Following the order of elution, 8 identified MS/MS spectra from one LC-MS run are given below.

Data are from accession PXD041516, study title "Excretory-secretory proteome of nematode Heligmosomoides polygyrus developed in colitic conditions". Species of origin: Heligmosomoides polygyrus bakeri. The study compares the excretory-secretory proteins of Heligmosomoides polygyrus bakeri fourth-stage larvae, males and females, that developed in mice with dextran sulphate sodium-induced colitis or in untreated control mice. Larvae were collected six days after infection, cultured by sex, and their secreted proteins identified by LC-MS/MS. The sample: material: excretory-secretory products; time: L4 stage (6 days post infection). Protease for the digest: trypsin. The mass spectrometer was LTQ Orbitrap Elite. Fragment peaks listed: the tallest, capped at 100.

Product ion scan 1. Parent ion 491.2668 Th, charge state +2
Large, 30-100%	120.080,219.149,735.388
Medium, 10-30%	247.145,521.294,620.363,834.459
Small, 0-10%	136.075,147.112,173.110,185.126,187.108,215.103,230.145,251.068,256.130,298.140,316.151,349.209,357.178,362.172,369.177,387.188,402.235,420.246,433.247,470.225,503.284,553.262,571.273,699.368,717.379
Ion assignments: 147.11: y1 +K, 349.21: y3 +TT, 420.25: y4 +A, 521.29: y5 +T, 620.36: y6 +V, 735.39: y7 +D, 834.46: y8 +V, 247.15: b2 +FV, 362.17: b3 +D, 402.24: y4-H2O, 503.28: y5-H2O, 717.38: y7-H2O, 219.15: a2, 187.11: internal-VD-CO, 215.10: internal-VD, 298.14: internal-DVT-H2O, 316.15: internal-DVT, 387.19: internal-DVTA, 120.08: immonium F
Peptide: FVDVTATTK, secure, 99%
Modified residues: none
Bonds covered: 7 of 8
Order taken from the database: none

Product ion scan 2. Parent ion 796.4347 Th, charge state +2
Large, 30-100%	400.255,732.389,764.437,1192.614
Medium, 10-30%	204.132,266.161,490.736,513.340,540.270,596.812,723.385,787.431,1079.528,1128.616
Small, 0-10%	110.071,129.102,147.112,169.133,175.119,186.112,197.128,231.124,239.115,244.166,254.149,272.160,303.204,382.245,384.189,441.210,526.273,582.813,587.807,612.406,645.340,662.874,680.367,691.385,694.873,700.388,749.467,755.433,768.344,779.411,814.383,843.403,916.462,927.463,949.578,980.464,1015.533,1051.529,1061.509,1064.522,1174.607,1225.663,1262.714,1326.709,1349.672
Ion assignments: 147.11: y1 +K, 204.13: y2 +G, 303.20: y3 +V, 400.26: y4 +P, 513.34: y5 +I, 612.41: y6 +V, 749.47: y7 +H, 949.58: y9 +SL, 1225.66: y11 +M(ox)E, 1326.71: y12 +T, 732.39: y13²⁺ +H, 266.16: b2 +KH, 843.40: b7, 980.46: b8 +H, 490.74: b8²⁺, 1079.53: b9 +V, 540.27: b9²⁺, 1192.61: b10 +I, 596.81: b10²⁺, 645.34: b11²⁺ +P, 694.87: b12²⁺ +V, 723.39: b13²⁺ +G, 129.10: y1-H2O, 382.25: y4-H2O, 1262.71: y12-CH4SO, 700.39: y13-CH4SO²⁺, 916.46: b8-CH4SO, 1015.53: b9-CH4SO, 1128.62: b10-CH4SO, 1174.61: b10-H2O, 587.81: b10-H2O²⁺, 1051.53: a9, 764.44: precursor-CH4SO²⁺, 787.43: precursor-H2O²⁺, 169.13: internal-PV-CO, 197.13: internal-PV, 239.12: internal-HT, 254.15: internal-PVG, 110.07: immonium H
Peptide: KHTM(ox)ESLHVIPVGK, secure, 99%
Modified residues: oxidation on M4
Bonds covered: 11 of 13
Order taken from the database: M4-E5, S6-L7

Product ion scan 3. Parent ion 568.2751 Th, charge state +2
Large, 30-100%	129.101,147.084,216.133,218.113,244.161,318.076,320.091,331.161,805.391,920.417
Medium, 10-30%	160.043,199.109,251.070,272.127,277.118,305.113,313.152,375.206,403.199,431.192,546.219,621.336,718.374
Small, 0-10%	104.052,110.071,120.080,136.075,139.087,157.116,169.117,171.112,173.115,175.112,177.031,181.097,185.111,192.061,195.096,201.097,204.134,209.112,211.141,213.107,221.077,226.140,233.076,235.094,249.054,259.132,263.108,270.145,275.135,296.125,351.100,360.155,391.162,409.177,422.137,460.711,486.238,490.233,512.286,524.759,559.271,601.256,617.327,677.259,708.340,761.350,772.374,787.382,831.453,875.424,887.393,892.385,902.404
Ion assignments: 375.21: y3 +MPK, 490.23: y4 +D, 708.34: y6 +FA, 805.39: y7 +P, 403.20: y7²⁺, 920.42: y8 +D, 460.71: y8²⁺, 524.76: y9²⁺ +K, 216.13: b2 +SK, 331.16: b3 +D, 761.35: b7, 892.39: b8 +M, 129.10: y1-H2O, 787.38: y7-H2O, 902.40: y8-H2O, 199.11: b2-NH3, 313.15: b3-H2O, 559.27: precursor-H2O²⁺, 360.16: internal-DPF, 431.19: internal-DPFA, 104.05: immonium M, 120.08: immonium F
Peptide: SKDPFADMPK, secure, 99%
Modified residues: none
Bonds covered: 7 of 9
Order taken from the database: F5-A6, P9-K10

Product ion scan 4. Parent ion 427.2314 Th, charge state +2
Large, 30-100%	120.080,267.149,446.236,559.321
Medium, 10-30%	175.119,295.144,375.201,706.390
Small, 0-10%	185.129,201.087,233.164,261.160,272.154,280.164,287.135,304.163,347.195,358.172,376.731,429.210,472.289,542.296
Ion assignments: 175.12: y1 +R, 304.16: y2 +E, 375.20: y3 +A, 446.24: y4 +A, 559.32: y5 +I, 280.16: y5²⁺, 706.39: y6 +F, 295.14: b2 +FF, 287.14: y2-NH3, 358.17: y3-NH3, 429.21: y4-NH3, 542.30: y5-NH3, 267.15: a2, 185.13: internal-IA, 201.09: internal-AE, 233.16: internal-FI-CO, 261.16: internal-FI, 120.08: immonium F
Peptide: FFIAAER, secure, 99%
Modified residues: none
Bonds covered: 6 of 6
Species: Heligmosomoides polygyrus
Order taken from the database: none

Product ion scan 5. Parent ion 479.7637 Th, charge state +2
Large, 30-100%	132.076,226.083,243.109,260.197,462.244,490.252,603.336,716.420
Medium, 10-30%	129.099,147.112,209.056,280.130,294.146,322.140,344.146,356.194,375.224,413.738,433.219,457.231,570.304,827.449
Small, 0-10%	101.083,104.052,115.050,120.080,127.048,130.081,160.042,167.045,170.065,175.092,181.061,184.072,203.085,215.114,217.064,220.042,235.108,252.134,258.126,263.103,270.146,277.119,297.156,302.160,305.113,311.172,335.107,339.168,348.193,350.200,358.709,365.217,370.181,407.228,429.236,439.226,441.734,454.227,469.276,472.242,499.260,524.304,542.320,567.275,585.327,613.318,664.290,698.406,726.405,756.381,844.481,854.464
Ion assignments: 147.11: y1 +K, 260.20: y2 +L, 375.22: y3 +D, 490.25: y4 +D, 603.34: y5 +L, 716.42: y6 +L, 844.48: y7 +Q, 243.11: b2 +NQ, 356.19: b3 +L, 469.28: b4 +L, 472.24: y4-H2O, 585.33: y5-H2O, 698.41: y6-H2O, 350.20: y6-NH3²⁺, 827.45: y7-NH3, 413.74: y7-H2O²⁺, 226.08: b2-NH3, 339.17: b3-NH3, 567.28: b5-NH3, 215.11: a2, 344.15: internal-LDD, 457.23: internal-LLDD
Peptide: NQLLDDLK, secure, 99%
Modified residues: none
Bonds covered: 7 of 7
Species: Heligmosomoides polygyrus
Order taken from the database: none

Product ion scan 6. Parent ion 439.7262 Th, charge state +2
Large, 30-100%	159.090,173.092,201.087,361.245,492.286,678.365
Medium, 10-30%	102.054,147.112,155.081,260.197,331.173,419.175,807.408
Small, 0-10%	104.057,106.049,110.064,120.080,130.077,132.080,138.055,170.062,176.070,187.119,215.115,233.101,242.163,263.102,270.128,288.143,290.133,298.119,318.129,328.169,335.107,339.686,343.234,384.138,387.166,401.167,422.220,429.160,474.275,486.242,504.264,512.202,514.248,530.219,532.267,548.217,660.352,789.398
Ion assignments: 147.11: y1 +K, 260.20: y2 +L, 361.25: y3 +T, 492.29: y4 +M, 678.37: y5 +W, 339.69: y5²⁺, 807.41: y6 +E, 201.09: b2 +AE, 387.17: b3 +W, 343.23: y3-H2O, 474.28: y4-H2O, 660.35: y5-H2O, 331.17: y5-NH3²⁺, 789.40: y6-H2O, 173.09: a2, 290.13: internal-WM-CO, 318.13: internal-WM, 401.17: internal-WMT-H2O, 419.18: internal-WMT, 548.22: internal-EWMT, 102.05: immonium E, 159.09: immonium W
Peptide: AEWMTLK, secure, 99%
Modified residues: none
Bonds covered: 6 of 6
Order taken from the database: none

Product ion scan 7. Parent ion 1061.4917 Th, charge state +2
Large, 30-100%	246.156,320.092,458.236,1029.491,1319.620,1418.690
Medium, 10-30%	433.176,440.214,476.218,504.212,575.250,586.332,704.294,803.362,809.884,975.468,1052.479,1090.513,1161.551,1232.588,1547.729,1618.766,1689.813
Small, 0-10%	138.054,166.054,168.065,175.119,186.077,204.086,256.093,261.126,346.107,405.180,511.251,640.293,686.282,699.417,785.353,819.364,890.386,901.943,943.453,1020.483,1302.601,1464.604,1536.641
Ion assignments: 175.12: y1 +R, 246.16: y2 +A, 458.24: y4 +PD, 586.33: y5 +K, 699.42: y6 +L, 1090.51: y9 +NC(mmts)Q, 1161.55: y10 +A, 1232.59: y11 +A, 1319.62: y12 +S, 1418.69: y13 +V, 1547.73: y14 +E, 1618.77: y15 +A, 809.88: y15²⁺, 1689.81: y16 +A, 901.94: y17²⁺ +L, 975.47: y18²⁺ +M(ox), 320.09: b3 +GDM(ox), 433.18: b4 +L, 504.21: b5 +A, 575.25: b6 +A, 704.29: b7 +E, 803.36: b8 +V, 890.39: b9 +S, 1536.64: b15, 1302.60: y12-NH3, 256.09: b3-CH4SO, 440.21: b5-CH4SO, 511.25: b6-CH4SO, 640.29: b7-CH4SO, 686.28: b7-H2O, 785.35: b8-H2O, 405.18: a4, 476.22: a5, 1029.49: precursor-CH4SO²⁺, 1052.48: precursor-H2O²⁺, 261.13: internal-M(ox)L
Peptide: GDM(ox)LAAEVSAANC(mmts)QLKPDAR, secure, 99%
Modified residues: oxidation on M3 and methylthio (MMTS) blocking on C13
Bonds covered: 15 of 19
Species: Heligmosomoides polygyrus
Order taken from the database: G1-D2, N12-Q14, P17-D18

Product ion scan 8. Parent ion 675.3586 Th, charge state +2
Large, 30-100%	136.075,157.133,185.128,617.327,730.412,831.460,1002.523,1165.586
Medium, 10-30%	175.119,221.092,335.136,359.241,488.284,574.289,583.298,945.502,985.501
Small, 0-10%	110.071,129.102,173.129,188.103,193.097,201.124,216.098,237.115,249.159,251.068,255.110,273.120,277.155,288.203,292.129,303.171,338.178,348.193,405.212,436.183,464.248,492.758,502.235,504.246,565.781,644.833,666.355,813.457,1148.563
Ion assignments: 175.12: y1 +R, 288.20: y2 +I, 359.24: y3 +A, 488.28: y4 +E, 617.33: y5 +E, 730.41: y6 +L, 831.46: y7 +T, 945.50: y8 +N, 1002.52: y9 +G, 1165.59: y10 +Y, 583.30: y10²⁺, 185.13: b2 +AL, 348.19: b3 +Y, 405.21: b4 +G, 464.25: y8-H2O²⁺, 985.50: y9-NH3, 492.76: y9-H2O²⁺, 1148.56: y10-NH3, 574.29: y10-H2O²⁺, 502.24: b5-NH3, 157.13: a2, 666.36: precursor-H2O²⁺, 188.10: internal-NT-CO, 193.10: internal-YG-CO, 216.10: internal-NT, 221.09: internal-YG, 249.16: internal-LY-CO, 255.11: internal-GNT-H2O, 273.12: internal-GNT, 277.16: internal-LY, 335.14: internal-YGN, 436.18: internal-YGNT, 136.08: immonium Y
Peptide: ALYGNTLEEAIR, secure, 99%
Modified residues: none
Bonds covered: 10 of 11
Species: Heligmosomoides polygyrus
Order taken from the database: A1-L2